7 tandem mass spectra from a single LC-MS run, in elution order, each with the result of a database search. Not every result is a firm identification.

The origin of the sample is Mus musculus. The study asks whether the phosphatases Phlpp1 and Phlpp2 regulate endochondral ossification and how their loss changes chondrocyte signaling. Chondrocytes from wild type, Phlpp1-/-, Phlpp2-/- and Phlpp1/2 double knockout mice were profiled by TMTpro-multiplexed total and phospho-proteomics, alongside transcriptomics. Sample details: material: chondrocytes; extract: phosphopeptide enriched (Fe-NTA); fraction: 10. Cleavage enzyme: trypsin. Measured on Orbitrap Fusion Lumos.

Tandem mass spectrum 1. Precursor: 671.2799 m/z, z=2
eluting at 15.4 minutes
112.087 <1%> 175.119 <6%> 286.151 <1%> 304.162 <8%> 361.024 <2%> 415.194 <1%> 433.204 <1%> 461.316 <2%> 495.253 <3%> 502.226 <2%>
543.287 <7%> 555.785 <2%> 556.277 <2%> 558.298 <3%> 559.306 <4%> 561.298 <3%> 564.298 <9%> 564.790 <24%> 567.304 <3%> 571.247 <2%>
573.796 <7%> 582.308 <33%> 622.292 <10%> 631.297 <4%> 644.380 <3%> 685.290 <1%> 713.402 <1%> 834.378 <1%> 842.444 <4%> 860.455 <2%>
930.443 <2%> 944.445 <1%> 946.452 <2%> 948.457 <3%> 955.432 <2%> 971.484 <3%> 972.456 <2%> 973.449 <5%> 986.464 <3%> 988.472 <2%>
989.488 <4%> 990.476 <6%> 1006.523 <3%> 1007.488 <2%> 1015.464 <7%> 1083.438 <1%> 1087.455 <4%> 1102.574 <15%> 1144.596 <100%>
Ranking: {"(tmtpro)-RNS(ph)S(ph)EER": 0.90}
Protein match: Cytokine-like nuclear factor N-PAC (Glyr1, Q922P9)
Position in protein: 111-117
Precursor neutral mass: 1340.545 Da
Labelled peaks:
112.087 <1%> [R-NH3 immonium] 175.119 <6%> [y1] 286.151 <1%> [y2-H2O] 304.162 <8%> [y2] 361.024 <2%> [n/a] 415.194 <1%> [y3-H2O] 433.204 <1%> [y3] 461.316 <2%> [b1] 495.253 <3%> [n/a] 502.226 <2%> [y4-H3PO4]
543.287 <7%> [n/a] 555.785 <2%> [n/a] 556.277 <2%> [n/a] 558.298 <3%> [n/a] 559.306 <4%> [n/a] 561.298 <3%> [n/a] 564.298 <9%> [n/a] 564.790 <24%> [n/a] 567.304 <3%> [n/a] 571.247 <2%> [n/a]
573.796 <7%> [n/a] 582.308 <33%> [n/a] 622.292 <10%> [prec-H3PO4²⁺] 631.297 <4%> [n/a] 644.380 <3%> [b3-H3PO4] 685.290 <1%> [n/a] 713.402 <1%> [n/a] 834.378 <1%> [n/a] 842.444 <4%> [n/a] 860.455 <2%> [n/a]
930.443 <2%> [n/a] 944.445 <1%> [n/a] 946.452 <2%> [n/a] 948.457 <3%> [n/a] 955.432 <2%> [n/a] 971.484 <3%> [n/a] 972.456 <2%> [n/a] 973.449 <5%> [n/a] 986.464 <3%> [n/a] 988.472 <2%> [n/a]
989.488 <4%> [n/a] 990.476 <6%> [n/a] 1006.523 <3%> [n/a] 1007.488 <2%> [n/a] 1015.464 <7%> [n/a] 1083.438 <1%> [n/a] 1087.455 <4%> [n/a] 1102.574 <15%> [n/a] 1144.596 <100%> [n/a]

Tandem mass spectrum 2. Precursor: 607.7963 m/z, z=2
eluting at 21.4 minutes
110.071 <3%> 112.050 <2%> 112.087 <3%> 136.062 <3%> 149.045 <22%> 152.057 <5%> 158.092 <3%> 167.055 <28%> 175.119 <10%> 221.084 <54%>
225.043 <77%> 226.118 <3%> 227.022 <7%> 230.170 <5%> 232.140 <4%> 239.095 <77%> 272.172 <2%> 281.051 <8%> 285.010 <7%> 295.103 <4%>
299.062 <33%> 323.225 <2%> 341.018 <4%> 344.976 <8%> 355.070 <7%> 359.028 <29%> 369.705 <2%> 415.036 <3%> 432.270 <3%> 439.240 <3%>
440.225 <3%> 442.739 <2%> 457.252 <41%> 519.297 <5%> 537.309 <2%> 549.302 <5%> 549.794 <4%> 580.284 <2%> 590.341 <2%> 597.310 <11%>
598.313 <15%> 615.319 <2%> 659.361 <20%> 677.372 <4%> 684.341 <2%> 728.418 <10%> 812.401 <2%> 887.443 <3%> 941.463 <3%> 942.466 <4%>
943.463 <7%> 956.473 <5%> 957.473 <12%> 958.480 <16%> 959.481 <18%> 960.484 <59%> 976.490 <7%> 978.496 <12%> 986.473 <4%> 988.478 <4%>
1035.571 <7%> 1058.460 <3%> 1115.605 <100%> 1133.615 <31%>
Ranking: {"(tmtpro)-GASAS(ph)PQGR": 0.70, "(tmtpro)-GAS(ph)ASPQGR": 0.15}
The fragments leave the site open.
Protein match: Serine/arginine repetitive matrix protein 1 (Srrm1, Q52KI8)
Position in protein: 721-729
Precursor neutral mass: 1213.578 Da
Labelled peaks, assuming the first:
110.071 <3%> [n/a] 112.050 <2%> [n/a] 112.087 <3%> [R-NH3 immonium] 136.062 <3%> [n/a] 149.045 <22%> [n/a] 152.057 <5%> [n/a] 158.092 <3%> [y1-NH3] 167.055 <28%> [n/a] 175.119 <10%> [y1] 221.084 <54%> [n/a]
225.043 <77%> [n/a] 226.118 <3%> [n/a] 227.022 <7%> [n/a] 230.170 <5%> [n/a] 232.140 <4%> [y2] 239.095 <77%> [n/a] 272.172 <2%> [n/a] 281.051 <8%> [n/a] 285.010 <7%> [n/a] 295.103 <4%> [n/a]
299.062 <33%> [n/a] 323.225 <2%> [n/a] 341.018 <4%> [n/a] 344.976 <8%> [n/a] 355.070 <7%> [n/a] 359.028 <29%> [n/a] 369.705 <2%> [n/a] 415.036 <3%> [n/a] 432.270 <3%> [n/a] 439.240 <3%> [y4-H2O]
440.225 <3%> [y4-NH3] 442.739 <2%> [n/a] 457.252 <41%> [y4] 519.297 <5%> [n/a] 537.309 <2%> [n/a] 549.302 <5%> [n/a] 549.794 <4%> [n/a] 580.284 <2%> [n/a] 590.341 <2%> [n/a] 597.310 <11%> [y6-H3PO4]
598.313 <15%> [n/a] 615.319 <2%> [n/a] 659.361 <20%> [n/a] 677.372 <4%> [n/a] 684.341 <2%> [y7-H3PO4] 728.418 <10%> [n/a] 812.401 <2%> [n/a] 887.443 <3%> [n/a] 941.463 <3%> [n/a] 942.466 <4%> [n/a]
943.463 <7%> [n/a] 956.473 <5%> [n/a] 957.473 <12%> [n/a] 958.480 <16%> [n/a] 959.481 <18%> [n/a] 960.484 <59%> [n/a] 976.490 <7%> [n/a] 978.496 <12%> [n/a] 986.473 <4%> [n/a] 988.478 <4%> [n/a]
1035.571 <7%> [n/a] 1058.460 <3%> [n/a] 1115.605 <100%> [n/a] 1133.615 <31%> [n/a]

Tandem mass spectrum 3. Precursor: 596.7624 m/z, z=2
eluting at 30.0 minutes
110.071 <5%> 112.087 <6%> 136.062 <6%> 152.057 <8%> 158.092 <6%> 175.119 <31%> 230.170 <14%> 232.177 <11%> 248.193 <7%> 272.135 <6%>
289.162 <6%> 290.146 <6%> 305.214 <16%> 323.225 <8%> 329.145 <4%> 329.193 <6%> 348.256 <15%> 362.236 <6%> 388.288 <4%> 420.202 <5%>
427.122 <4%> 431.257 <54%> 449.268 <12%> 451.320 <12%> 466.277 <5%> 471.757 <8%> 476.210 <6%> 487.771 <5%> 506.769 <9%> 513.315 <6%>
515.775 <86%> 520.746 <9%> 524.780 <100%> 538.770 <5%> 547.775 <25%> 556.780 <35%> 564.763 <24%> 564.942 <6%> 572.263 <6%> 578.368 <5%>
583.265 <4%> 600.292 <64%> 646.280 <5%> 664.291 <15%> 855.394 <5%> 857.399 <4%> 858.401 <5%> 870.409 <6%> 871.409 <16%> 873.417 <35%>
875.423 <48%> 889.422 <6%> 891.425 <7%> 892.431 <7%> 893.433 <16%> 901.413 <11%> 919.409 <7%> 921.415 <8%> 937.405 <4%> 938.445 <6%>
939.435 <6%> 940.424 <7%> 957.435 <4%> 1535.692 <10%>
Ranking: {"(tmtpro)-GS(ph)PM(ox)MNR": 0.90, "(tmtpro)-GS(ph)PMM(ox)NR": 0.10}
The fragments leave the site open.
Protein match: Nuclear receptor corepressor 1 (Ncor1, Q60974)
Position in protein: 1504-1510
Precursor neutral mass: 1191.510 Da
Labelled peaks, assuming the first:
110.071 <5%> [n/a] 112.087 <6%> [R-NH3 immonium] 136.062 <6%> [n/a] 152.057 <8%> [n/a] 158.092 <6%> [y1-NH3] 175.119 <31%> [y1] 230.170 <14%> [n/a] 232.177 <11%> [n/a] 248.193 <7%> [n/a] 272.135 <6%> [y2-NH3]
289.162 <6%> [y2] 290.146 <6%> [n/a] 305.214 <16%> [whole tag] 323.225 <8%> [n/a] 329.145 <4%> [n/a] 329.193 <6%> [n/a] 348.256 <15%> [n/a] 362.236 <6%> [b1] 388.288 <4%> [n/a] 420.202 <5%> [y3]
427.122 <4%> [n/a] 431.257 <54%> [b2-H3PO4] 449.268 <12%> [n/a] 451.320 <12%> [n/a] 466.277 <5%> [n/a] 471.757 <8%> [n/a] 476.210 <6%> [n/a] 487.771 <5%> [n/a] 506.769 <9%> [n/a] 513.315 <6%> [n/a]
515.775 <86%> [n/a] 520.746 <9%> [n/a] 524.780 <100%> [n/a] 538.770 <5%> [n/a] 547.775 <25%> [prec-H3PO4²⁺] 556.780 <35%> [n/a] 564.763 <24%> [prec-CH4SO²⁺] 564.942 <6%> [n/a] 572.263 <6%> [n/a] 578.368 <5%> [n/a]
583.265 <4%> [n/a] 600.292 <64%> [y5-CH4SO] 646.280 <5%> [n/a] 664.291 <15%> [y5] 855.394 <5%> [n/a] 857.399 <4%> [n/a] 858.401 <5%> [n/a] 870.409 <6%> [n/a] 871.409 <16%> [n/a] 873.417 <35%> [n/a]
875.423 <48%> [n/a] 889.422 <6%> [n/a] 891.425 <7%> [n/a] 892.431 <7%> [n/a] 893.433 <16%> [n/a] 901.413 <11%> [n/a] 919.409 <7%> [n/a] 921.415 <8%> [n/a] 937.405 <4%> [n/a] 938.445 <6%> [n/a]
939.435 <6%> [n/a] 940.424 <7%> [n/a] 957.435 <4%> [n/a] 1535.692 <10%> [n/a]

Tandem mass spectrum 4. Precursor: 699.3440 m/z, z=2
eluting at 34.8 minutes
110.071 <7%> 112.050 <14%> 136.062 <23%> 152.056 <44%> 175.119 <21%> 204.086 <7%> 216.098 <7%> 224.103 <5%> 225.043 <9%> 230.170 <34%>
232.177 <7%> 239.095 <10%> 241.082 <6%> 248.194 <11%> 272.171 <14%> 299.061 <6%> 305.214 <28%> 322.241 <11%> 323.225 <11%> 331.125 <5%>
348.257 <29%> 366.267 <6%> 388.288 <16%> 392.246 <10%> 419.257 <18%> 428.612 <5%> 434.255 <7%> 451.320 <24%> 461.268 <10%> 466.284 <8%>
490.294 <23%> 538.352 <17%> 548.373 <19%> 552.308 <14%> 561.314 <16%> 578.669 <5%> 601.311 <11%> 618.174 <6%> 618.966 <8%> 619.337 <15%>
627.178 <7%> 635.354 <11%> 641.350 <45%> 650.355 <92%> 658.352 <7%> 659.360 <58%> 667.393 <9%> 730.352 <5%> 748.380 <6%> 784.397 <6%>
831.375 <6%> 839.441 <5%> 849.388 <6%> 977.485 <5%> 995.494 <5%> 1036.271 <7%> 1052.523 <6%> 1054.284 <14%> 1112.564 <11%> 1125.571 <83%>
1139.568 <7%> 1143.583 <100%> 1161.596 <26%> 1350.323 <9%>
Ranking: {"(tmtpro)-SS(ph)GDESK(tmtpro)": 0.95}
Protein match: Neuron navigator 2 (Nav2, V9GXT3)
Position in protein: 1041-1047
Precursor neutral mass: 1396.673 Da
Labelled peaks:
110.071 <7%> [n/a] 112.050 <14%> [n/a] 136.062 <23%> [n/a] 152.056 <44%> [n/a] 175.119 <21%> [n/a] 204.086 <7%> [n/a] 216.098 <7%> [n/a] 224.103 <5%> [n/a] 225.043 <9%> [n/a] 230.170 <34%> [n/a]
232.177 <7%> [n/a] 239.095 <10%> [n/a] 241.082 <6%> [n/a] 248.194 <11%> [n/a] 272.171 <14%> [n/a] 299.061 <6%> [n/a] 305.214 <28%> [whole tag] 322.241 <11%> [n/a] 323.225 <11%> [n/a] 331.125 <5%> [n/a]
348.257 <29%> [n/a] 366.267 <6%> [n/a] 388.288 <16%> [n/a] 392.246 <10%> [b1] 419.257 <18%> [n/a] 428.612 <5%> [n/a] 434.255 <7%> [n/a] 451.320 <24%> [y1] 461.268 <10%> [b2-H3PO4] 466.284 <8%> [n/a]
490.294 <23%> [n/a] 538.352 <17%> [y2] 548.373 <19%> [n/a] 552.308 <14%> [n/a] 561.314 <16%> [n/a] 578.669 <5%> [n/a] 601.311 <11%> [n/a] 618.174 <6%> [n/a] 618.966 <8%> [n/a] 619.337 <15%> [n/a]
627.178 <7%> [n/a] 635.354 <11%> [n/a] 641.350 <45%> [n/a] 650.355 <92%> [prec-H3PO4²⁺] 658.352 <7%> [n/a] 659.360 <58%> [n/a] 667.393 <9%> [y3] 730.352 <5%> [n/a] 748.380 <6%> [n/a] 784.397 <6%> [n/a]
831.375 <6%> [n/a] 839.441 <5%> [y5] 849.388 <6%> [b6-H3PO4] 977.485 <5%> [n/a] 995.494 <5%> [n/a] 1036.271 <7%> [n/a] 1052.523 <6%> [n/a] 1054.284 <14%> [n/a] 1112.564 <11%> [n/a] 1125.571 <83%> [n/a]
1139.568 <7%> [n/a] 1143.583 <100%> [n/a] 1161.596 <26%> [n/a] 1350.323 <9%> [n/a]

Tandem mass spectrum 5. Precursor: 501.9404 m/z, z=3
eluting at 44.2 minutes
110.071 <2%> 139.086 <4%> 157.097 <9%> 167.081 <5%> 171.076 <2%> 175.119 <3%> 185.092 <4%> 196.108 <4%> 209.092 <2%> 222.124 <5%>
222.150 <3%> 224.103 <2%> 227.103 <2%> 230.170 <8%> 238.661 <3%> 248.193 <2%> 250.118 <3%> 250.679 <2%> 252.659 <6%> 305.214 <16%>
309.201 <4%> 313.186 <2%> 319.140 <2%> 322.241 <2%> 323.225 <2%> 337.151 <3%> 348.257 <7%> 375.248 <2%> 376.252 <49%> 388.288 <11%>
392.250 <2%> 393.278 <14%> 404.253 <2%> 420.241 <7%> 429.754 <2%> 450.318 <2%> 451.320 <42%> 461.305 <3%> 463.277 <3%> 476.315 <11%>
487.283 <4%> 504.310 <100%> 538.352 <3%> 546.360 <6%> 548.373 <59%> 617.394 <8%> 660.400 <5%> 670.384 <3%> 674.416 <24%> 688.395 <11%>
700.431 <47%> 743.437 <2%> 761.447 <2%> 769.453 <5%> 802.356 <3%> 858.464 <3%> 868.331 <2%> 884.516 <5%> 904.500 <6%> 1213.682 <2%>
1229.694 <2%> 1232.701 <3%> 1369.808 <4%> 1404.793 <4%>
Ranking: {"(tmtpro)-AQPSTS(ph)PK(tmtpro)": 0.98}
Precursor neutral mass: 1502.799 Da
Labelled peaks:
110.071 <2%> [n/a] 139.086 <4%> [n/a] 157.097 <9%> [int PS-CO] 167.081 <5%> [int PS-H2O] 171.076 <2%> [n/a] 175.119 <3%> [n/a] 185.092 <4%> [int PS] 196.108 <4%> [n/a] 209.092 <2%> [n/a] 222.124 <5%> [n/a]
222.150 <3%> [n/a] 224.103 <2%> [n/a] 227.103 <2%> [n/a] 230.170 <8%> [n/a] 238.661 <3%> [n/a] 248.193 <2%> [n/a] 250.118 <3%> [n/a] 250.679 <2%> [n/a] 252.659 <6%> [n/a] 305.214 <16%> [whole tag]
309.201 <4%> [y3-H3PO4²⁺] 313.186 <2%> [n/a] 319.140 <2%> [n/a] 322.241 <2%> [n/a] 323.225 <2%> [n/a] 337.151 <3%> [n/a] 348.257 <7%> [a1] 375.248 <2%> [n/a] 376.252 <49%> [b1] 388.288 <11%> [n/a]
392.250 <2%> [n/a] 393.278 <14%> [n/a] 404.253 <2%> [n/a] 420.241 <7%> [n/a] 429.754 <2%> [n/a] 450.318 <2%> [n/a] 451.320 <42%> [y1] 461.305 <3%> [n/a] 463.277 <3%> [n/a] 476.315 <11%> [a2]
487.283 <4%> [b2-NH3] 504.310 <100%> [b2] 538.352 <3%> [n/a] 546.360 <6%> [n/a] 548.373 <59%> [y2] 617.394 <8%> [y3-H3PO4] 660.400 <5%> [a4] 670.384 <3%> [b4-H2O] 674.416 <24%> [n/a] 688.395 <11%> [b4]
700.431 <47%> [n/a] 743.437 <2%> [n/a] 761.447 <2%> [n/a] 769.453 <5%> [n/a] 802.356 <3%> [n/a] 858.464 <3%> [b6-H3PO4] 868.331 <2%> [n/a] 884.516 <5%> [n/a] 904.500 <6%> [n/a] 1213.682 <2%> [n/a]
1229.694 <2%> [n/a] 1232.701 <3%> [n/a] 1369.808 <4%> [n/a] 1404.793 <4%> [n/a]

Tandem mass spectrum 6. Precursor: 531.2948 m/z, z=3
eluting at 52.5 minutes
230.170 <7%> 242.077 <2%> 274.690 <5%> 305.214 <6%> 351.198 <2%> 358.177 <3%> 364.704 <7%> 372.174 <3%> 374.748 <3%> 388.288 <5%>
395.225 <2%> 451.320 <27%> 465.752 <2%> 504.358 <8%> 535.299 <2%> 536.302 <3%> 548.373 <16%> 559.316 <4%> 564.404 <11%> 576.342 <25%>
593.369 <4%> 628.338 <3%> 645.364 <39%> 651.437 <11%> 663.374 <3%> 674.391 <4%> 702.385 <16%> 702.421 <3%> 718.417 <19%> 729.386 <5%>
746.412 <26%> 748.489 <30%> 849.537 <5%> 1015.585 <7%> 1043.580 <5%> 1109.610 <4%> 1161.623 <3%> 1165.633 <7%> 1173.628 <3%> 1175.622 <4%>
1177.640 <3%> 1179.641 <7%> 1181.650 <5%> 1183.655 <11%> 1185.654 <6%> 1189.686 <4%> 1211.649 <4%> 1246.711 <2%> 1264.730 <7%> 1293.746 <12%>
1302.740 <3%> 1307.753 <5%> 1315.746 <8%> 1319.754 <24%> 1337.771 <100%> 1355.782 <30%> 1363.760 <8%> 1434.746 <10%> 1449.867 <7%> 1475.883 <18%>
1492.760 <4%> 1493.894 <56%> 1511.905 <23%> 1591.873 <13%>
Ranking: {"(tmtpro)-RDS(ph)TPSLK(tmtpro)": 0.65, "(tmtpro)-RDST(ph)PSLK(tmtpro)": 0.30}
The fragments leave the site open.
Protein match: Low density lipoprotein receptor adapter protein 1 (Ldlrap1, Q8C142)
Position in protein: 196-203
Precursor neutral mass: 1590.863 Da
Labelled peaks, assuming the first:
230.170 <7%> [n/a] 242.077 <2%> [n/a] 274.690 <5%> [n/a] 305.214 <6%> [whole tag] 351.198 <2%> [n/a] 358.177 <3%> [n/a] 364.704 <7%> [n/a] 372.174 <3%> [b3²⁺] 374.748 <3%> [y4²⁺] 388.288 <5%> [n/a]
395.225 <2%> [n/a] 451.320 <27%> [y1] 465.752 <2%> [b6-H3PO4²⁺] 504.358 <8%> [n/a] 535.299 <2%> [n/a] 536.302 <3%> [n/a] 548.373 <16%> [n/a] 559.316 <4%> [b2-NH3] 564.404 <11%> [y2] 576.342 <25%> [b2]
593.369 <4%> [n/a] 628.338 <3%> [n/a] 645.364 <39%> [b3-H3PO4] 651.437 <11%> [y3] 663.374 <3%> [n/a] 674.391 <4%> [n/a] 702.385 <16%> [n/a] 702.421 <3%> [n/a] 718.417 <19%> [n/a] 729.386 <5%> [n/a]
746.412 <26%> [b4-H3PO4] 748.489 <30%> [y4] 849.537 <5%> [y5] 1015.585 <7%> [n/a] 1043.580 <5%> [b7-H3PO4] 1109.610 <4%> [n/a] 1161.623 <3%> [n/a] 1165.633 <7%> [n/a] 1173.628 <3%> [n/a] 1175.622 <4%> [n/a]
1177.640 <3%> [n/a] 1179.641 <7%> [n/a] 1181.650 <5%> [n/a] 1183.655 <11%> [n/a] 1185.654 <6%> [n/a] 1189.686 <4%> [n/a] 1211.649 <4%> [n/a] 1246.711 <2%> [n/a] 1264.730 <7%> [n/a] 1293.746 <12%> [n/a]
1302.740 <3%> [n/a] 1307.753 <5%> [n/a] 1315.746 <8%> [n/a] 1319.754 <24%> [n/a] 1337.771 <100%> [n/a] 1355.782 <30%> [n/a] 1363.760 <8%> [n/a] 1434.746 <10%> [n/a] 1449.867 <7%> [n/a] 1475.883 <18%> [n/a]
1492.760 <4%> [n/a] 1493.894 <56%> [n/a] 1511.905 <23%> [n/a] 1591.873 <13%> [prec]

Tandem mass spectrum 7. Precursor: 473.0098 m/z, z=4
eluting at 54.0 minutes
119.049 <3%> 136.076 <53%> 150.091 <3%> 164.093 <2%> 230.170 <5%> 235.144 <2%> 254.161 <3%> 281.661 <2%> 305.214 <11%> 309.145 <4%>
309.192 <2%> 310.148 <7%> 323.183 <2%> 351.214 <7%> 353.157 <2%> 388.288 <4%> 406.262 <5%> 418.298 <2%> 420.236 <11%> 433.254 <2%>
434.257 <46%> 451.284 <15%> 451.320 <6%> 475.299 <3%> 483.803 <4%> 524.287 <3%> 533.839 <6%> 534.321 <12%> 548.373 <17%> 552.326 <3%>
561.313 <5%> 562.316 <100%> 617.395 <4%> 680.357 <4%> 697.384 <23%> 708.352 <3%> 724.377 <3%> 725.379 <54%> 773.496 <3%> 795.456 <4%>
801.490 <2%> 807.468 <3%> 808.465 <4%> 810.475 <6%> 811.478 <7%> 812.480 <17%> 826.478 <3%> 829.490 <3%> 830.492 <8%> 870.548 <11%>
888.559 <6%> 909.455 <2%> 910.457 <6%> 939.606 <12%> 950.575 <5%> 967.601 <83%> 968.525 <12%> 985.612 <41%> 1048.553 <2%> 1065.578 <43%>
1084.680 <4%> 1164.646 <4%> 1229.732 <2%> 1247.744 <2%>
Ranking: {"(tmtpro)-EQYVPPRS(ph)PK(tmtpro)": 0.99}
Protein match: La-related protein 4 (Larp4, Q8BWW4)
Position in protein: 710-719
Precursor neutral mass: 1888.010 Da
Labelled peaks:
119.049 <3%> [n/a] 136.076 <53%> [Y immonium] 150.091 <3%> [n/a] 164.093 <2%> [n/a] 230.170 <5%> [n/a] 235.144 <2%> [n/a] 254.161 <3%> [int PR] 281.661 <2%> [n/a] 305.214 <11%> [whole tag] 309.145 <4%> [n/a]
309.192 <2%> [n/a] 310.148 <7%> [n/a] 323.183 <2%> [n/a] 351.214 <7%> [int PPR] 353.157 <2%> [n/a] 388.288 <4%> [n/a] 406.262 <5%> [a1] 418.298 <2%> [n/a] 420.236 <11%> [n/a] 433.254 <2%> [n/a]
434.257 <46%> [b1] 451.284 <15%> [n/a] 451.320 <6%> [y1] 475.299 <3%> [n/a] 483.803 <4%> [n/a] 524.287 <3%> [y6-H2O²⁺] 533.839 <6%> [y7-H3PO4²⁺] 534.321 <12%> [a2] 548.373 <17%> [y2] 552.326 <3%> [n/a]
561.313 <5%> [n/a] 562.316 <100%> [b2] 617.395 <4%> [y3-H3PO4] 680.357 <4%> [n/a] 697.384 <23%> [a3] 708.352 <3%> [b3-NH3] 724.377 <3%> [n/a] 725.379 <54%> [b3] 773.496 <3%> [y4-H3PO4] 795.456 <4%> [n/a]
801.490 <2%> [n/a] 807.468 <3%> [n/a] 808.465 <4%> [n/a] 810.475 <6%> [n/a] 811.478 <7%> [n/a] 812.480 <17%> [n/a] 826.478 <3%> [n/a] 829.490 <3%> [n/a] 830.492 <8%> [n/a] 870.548 <11%> [y5-H3PO4]
888.559 <6%> [n/a] 909.455 <2%> [n/a] 910.457 <6%> [n/a] 939.606 <12%> [n/a] 950.575 <5%> [n/a] 967.601 <83%> [y6-H3PO4] 968.525 <12%> [y5] 985.612 <41%> [n/a] 1048.553 <2%> [y6-NH3] 1065.578 <43%> [y6]
1084.680 <4%> [n/a] 1164.646 <4%> [y7] 1229.732 <2%> [y8-H3PO4] 1247.744 <2%> [n/a]